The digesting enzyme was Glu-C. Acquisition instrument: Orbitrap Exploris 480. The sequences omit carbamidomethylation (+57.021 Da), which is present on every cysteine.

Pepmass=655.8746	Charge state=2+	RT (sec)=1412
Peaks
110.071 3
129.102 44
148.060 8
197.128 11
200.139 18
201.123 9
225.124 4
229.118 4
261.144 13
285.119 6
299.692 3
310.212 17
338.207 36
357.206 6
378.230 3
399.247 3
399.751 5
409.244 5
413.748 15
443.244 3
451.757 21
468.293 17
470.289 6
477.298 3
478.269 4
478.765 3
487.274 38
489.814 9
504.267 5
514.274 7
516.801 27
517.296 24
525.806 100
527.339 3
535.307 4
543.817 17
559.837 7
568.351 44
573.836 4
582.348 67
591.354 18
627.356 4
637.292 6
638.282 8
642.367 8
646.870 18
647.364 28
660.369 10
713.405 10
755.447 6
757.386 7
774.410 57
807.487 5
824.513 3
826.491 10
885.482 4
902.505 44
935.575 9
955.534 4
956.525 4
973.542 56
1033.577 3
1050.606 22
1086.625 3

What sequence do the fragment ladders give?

Precursor at m/z 655.8746 and 2+, hence neutral mass 1309.735 Da.

y ions, from the C-terminus, starting at water plus a proton (19.018):
y1 148.060: +129.042 = E
y2 261.144: +113.084 = L/I
y4 504.267: +243.123 = a gap consistent with D + K, or R + S
y5 660.369: +156.102 = R
y6 774.410: +114.041 = N
y7 902.505: +128.095 = K
y8 973.542: +71.037 = A
y9 1086.625: +113.083 = L/I
Spacing between the final y ion and MH+: 224.12 = an unassigned stretch

Starting from a proton (1.007), the b series reads from the N-terminus:
b ion 225.124: +224.117 = an unassigned stretch
b ion 338.207: +113.083 = L/I
b ion 409.244: +71.037 = A
b ion 807.487: +398.243 = an unassigned stretch
b ion 935.575: +128.088 = K
b ion 1050.606: +115.031 = D
From the last b ion up to MH+ less water: 242.13 = a gap consistent with E + L/I, or K + N

What the steps support is (224.117 Da)LAKNRKDLE; they leave the rest open. Mass does not tell L from I, so L stands for either.

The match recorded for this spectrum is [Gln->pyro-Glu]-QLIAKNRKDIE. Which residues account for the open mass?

[Gln->pyro-Glu]-QL accounts for the 224.117 gap (calc. 224.116).
The peptide's calculated mass is 1309.735 Da.

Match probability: 99%
Identified fragments: [(148.060, "y1"), (197.128, "a2"), (200.139, "internal AK"), (201.123, "internal DI-CO"), (225.124, "b2"), (229.118, "internal DI"), (261.144, "y2"), (310.212, "a3"), (338.207, "b3"), (399.247, "internal KNR"), (409.244, "b4"), (443.244, "y7-NH3^2"), (451.757, "y7^2"), (468.293, "b8^2"), (478.269, "y8-H2O^2"), (478.765, "y8-NH3^2"), (487.274, "y8^2"), (504.267, "y4"), (514.274, "internal NRKD"), (516.801, "b9-H2O^2"), (517.296, "b9-NH3^2"), (525.806, "b9^2"), (527.339, "internal KNRK"), (535.307, "y9-NH3^2"), (543.817, "y9^2"), (573.836, "b10-NH3^2"), (582.348, "b10^2"), (591.354, "y10-H2O^2"), (646.870, "precursor-H2O^2"), (647.364, "precursor-NH3^2"), (660.369, "y5"), (757.386, "y6-NH3"), (774.410, "y6"), (807.487, "b7"), (885.482, "y7-NH3"), (902.505, "y7"), (935.575, "b8"), (955.534, "y8-H2O"), (973.542, "y8"), (1033.577, "b9-NH3"), (1050.606, "b9"), (1086.625, "y9")]